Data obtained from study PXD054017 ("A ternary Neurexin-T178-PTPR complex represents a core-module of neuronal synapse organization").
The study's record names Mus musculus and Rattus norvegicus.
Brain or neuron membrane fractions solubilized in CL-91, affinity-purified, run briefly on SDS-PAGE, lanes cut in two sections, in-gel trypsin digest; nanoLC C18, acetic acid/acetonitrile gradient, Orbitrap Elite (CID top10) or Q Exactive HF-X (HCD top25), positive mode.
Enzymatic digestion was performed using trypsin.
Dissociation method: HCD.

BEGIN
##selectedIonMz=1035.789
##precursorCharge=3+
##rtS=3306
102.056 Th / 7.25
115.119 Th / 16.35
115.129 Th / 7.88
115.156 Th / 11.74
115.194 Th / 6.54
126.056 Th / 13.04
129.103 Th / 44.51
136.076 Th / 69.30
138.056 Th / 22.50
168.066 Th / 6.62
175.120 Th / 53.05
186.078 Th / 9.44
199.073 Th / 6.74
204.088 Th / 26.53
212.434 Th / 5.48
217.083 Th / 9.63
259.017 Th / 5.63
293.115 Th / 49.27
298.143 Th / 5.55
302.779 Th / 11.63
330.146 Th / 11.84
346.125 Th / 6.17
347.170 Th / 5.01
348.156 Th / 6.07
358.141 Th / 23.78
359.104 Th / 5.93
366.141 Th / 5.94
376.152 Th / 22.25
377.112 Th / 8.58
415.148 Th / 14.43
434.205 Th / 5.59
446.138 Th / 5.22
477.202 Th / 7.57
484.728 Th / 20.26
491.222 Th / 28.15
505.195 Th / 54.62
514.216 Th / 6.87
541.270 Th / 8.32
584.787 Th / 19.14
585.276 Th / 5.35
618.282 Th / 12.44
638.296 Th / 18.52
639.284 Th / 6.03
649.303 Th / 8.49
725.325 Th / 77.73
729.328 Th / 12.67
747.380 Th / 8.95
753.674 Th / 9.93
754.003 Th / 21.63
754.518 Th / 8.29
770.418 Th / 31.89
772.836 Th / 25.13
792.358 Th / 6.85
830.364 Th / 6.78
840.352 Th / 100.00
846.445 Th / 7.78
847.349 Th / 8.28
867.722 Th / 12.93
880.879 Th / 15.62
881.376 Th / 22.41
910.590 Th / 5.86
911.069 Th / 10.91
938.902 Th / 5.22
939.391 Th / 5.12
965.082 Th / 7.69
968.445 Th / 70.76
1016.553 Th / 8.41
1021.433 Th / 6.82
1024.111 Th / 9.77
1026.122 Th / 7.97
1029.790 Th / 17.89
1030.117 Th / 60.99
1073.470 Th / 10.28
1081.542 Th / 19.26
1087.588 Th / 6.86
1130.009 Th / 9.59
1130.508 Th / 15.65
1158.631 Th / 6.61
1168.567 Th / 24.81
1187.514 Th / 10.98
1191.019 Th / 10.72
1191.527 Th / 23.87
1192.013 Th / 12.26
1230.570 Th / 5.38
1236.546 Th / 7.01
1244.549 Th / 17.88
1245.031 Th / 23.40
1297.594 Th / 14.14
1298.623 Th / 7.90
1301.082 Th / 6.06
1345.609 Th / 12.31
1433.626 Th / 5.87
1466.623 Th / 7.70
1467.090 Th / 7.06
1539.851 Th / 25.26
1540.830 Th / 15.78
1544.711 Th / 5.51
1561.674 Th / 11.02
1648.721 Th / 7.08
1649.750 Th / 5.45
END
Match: [Gln->pyro-Glu]-QTYELNDLNRDSESC[Carbamidomethyl]ESLKDSFGSGDR
Estimated probability: 0.99
Modifications: cyclisation to pyroglutamate on the N-terminus and carbamidomethylation on C15
Cleavages seen: 21 of 26
Observed mass: 3104.345 Da
Order taken from the database: Q1-Y3, N9-R10, S12-E13, G25-D26
Annotation: 102.06 E immonium; 136.08 Y immonium; 175.12 y1; 199.07 internal SE-H2O; 217.08 internal SE; 293.12 internal YE; 330.15 y3-NH3; 347.17 y3; 348.16 a3; 358.14 b3-H2O; 359.10 internal ESC[Carbamidomethyl]-H2O; 376.15 b3; 377.11 internal ESC[Carbamidomethyl]; 434.21 y4; 477.20 a4; 484.73 y9 2+; 491.22 y5; 505.20 b4; 541.27 y10 2+; 584.79 y11 2+; 618.28 b5; 638.30 y6; 649.30 y12 2+; 725.33 y7; 729.33 y13 2+; 772.84 y14 2+; 840.35 y8; 847.35 b7; 880.88 y16 2+; 881.38 y16 2+ 13C; 968.45 y9; 1029.79 p-H2O 3+; 1030.12 p-NH3 3+; 1073.47 y19 2+; 1081.54 y10; 1130.01 y20 2+; 1130.51 y20 2+ 13C; 1168.57 y11; 1187.51 y21 2+; 1191.02 b20 2+; 1191.53 b20 2+ 13C; 1230.57 b10; 1244.55 y22 2+; 1297.59 y12; 1301.08 y23 2+; 1345.61 b11; 1561.67 b13; 1648.72 b14